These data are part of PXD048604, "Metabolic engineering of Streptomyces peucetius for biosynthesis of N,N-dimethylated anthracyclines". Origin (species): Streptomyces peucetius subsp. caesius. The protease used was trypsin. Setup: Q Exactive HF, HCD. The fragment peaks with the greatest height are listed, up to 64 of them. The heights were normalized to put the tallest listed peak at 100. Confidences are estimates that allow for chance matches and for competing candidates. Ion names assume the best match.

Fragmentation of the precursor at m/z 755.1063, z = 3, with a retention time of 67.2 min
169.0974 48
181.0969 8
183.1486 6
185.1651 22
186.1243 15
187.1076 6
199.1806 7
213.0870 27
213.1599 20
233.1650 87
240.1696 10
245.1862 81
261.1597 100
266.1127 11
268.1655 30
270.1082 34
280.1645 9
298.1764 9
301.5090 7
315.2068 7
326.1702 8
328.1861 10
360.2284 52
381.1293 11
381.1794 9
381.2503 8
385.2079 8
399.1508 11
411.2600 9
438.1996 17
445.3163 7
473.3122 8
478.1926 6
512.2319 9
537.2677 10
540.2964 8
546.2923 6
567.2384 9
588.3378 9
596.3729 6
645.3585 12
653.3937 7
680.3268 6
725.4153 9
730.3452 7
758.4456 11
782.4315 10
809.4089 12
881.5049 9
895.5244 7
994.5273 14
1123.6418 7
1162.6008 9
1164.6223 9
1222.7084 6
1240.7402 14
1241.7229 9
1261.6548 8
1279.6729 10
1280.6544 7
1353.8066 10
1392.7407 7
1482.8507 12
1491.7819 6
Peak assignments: 169.0974 [internal-PA], 185.1651 [internal-IV-CO], 186.1243 [internal-GK], 213.0870 [internal-PD], 213.1599 [internal-IV], 233.1650 [a2], 245.1862 [y2], 261.1597 [b2], 268.1655 [internal-PAV], 270.1082 [internal-GPD], 280.1645 [internal-PTV-H2O], 298.1764 [internal-PTV], 328.1861 [internal-VLD], 360.2284 [b3], 381.1794 [internal-PDPA], 381.2503 [internal-PAVL], 385.2079 [internal-VLDG], 399.1508 [internal-EGPD], 411.2600 [internal-PTVL], 445.3163 [a4], 473.3122 [b4], 588.3378 [b5], 645.3585 [b6], 758.4456 [b7], 1123.6418 [b11-H2O], 1222.7084 [b12-H2O], 1240.7402 [b12], 1353.8066 [b13], 1482.8507 [b14]
Sequences that fit:
* FIVLDGLGKPTVLEGPDPAVLL | probable
Modified residues: none | Molecular formula: C107H175N23O30 | Monoisotopic mass: 2262.2875 Da | Precursor mass error: +4.2 ppm | Matched intensity: 70% | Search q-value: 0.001 | Species: Streptomyces peucetius | Observed mass: 2262.297 Da | Order taken from the database: F1-I2, G8-V12, G15-V20